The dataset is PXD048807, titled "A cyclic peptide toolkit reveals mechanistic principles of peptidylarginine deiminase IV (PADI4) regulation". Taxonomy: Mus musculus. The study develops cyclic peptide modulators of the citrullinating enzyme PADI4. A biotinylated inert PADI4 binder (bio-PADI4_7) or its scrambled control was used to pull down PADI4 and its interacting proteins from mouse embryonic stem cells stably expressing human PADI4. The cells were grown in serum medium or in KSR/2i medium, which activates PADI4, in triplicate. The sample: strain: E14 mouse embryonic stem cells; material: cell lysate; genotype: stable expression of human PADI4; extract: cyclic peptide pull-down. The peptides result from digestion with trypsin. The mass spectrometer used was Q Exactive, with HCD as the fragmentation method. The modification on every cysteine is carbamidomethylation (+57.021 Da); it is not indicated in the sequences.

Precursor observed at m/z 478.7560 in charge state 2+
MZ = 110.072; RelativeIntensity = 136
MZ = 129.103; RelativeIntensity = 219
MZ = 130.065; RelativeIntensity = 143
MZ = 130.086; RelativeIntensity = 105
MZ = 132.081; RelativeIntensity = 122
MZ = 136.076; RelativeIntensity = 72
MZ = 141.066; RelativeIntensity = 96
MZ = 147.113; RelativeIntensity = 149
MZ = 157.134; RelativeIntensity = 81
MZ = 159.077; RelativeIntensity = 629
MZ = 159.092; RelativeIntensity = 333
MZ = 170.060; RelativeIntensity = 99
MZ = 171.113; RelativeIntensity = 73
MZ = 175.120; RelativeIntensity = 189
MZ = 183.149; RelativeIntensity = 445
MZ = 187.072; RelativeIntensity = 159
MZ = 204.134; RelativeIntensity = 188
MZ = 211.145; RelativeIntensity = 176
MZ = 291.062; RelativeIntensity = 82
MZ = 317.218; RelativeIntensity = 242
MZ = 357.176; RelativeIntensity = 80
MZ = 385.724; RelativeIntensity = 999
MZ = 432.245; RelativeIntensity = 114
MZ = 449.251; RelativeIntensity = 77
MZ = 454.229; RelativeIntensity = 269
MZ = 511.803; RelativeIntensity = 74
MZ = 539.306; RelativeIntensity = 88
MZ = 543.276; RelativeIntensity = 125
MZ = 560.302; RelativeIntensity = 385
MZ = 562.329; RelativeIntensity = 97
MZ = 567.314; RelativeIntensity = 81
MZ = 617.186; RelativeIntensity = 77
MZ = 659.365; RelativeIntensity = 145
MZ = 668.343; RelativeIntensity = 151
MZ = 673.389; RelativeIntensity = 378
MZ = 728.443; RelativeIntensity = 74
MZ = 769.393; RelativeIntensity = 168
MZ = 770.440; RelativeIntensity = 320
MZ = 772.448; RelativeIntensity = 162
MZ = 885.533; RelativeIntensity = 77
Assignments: 147.113 y1 +K, 204.134 y2 +G, 317.218 y3 +I, 432.245 y4 +D, 560.302 y5 +Q, 673.389 y6 +L, 770.440 y7 +P, 385.724 y7^2, 187.072 b2 +DA, 129.103 y1-H2O, 130.086 y1-NH3, 543.276 y5-NH3, 159.077 a2, 171.113 internal-IG, 183.149 internal-PL-CO, 211.145 internal-PL, 357.176 internal-LQD, 454.229 internal-PLQD, 567.314 internal-PLQDI
Possible peptides:
1) DAPLQDIGK: 99%
Mods: none; Monoisotopic mass: 955.4975 Da; Source protein: RNA-binding protein NOB1 (Nob1, Q8BW10); Residues: 17-25; Protein's organism: Mus musculus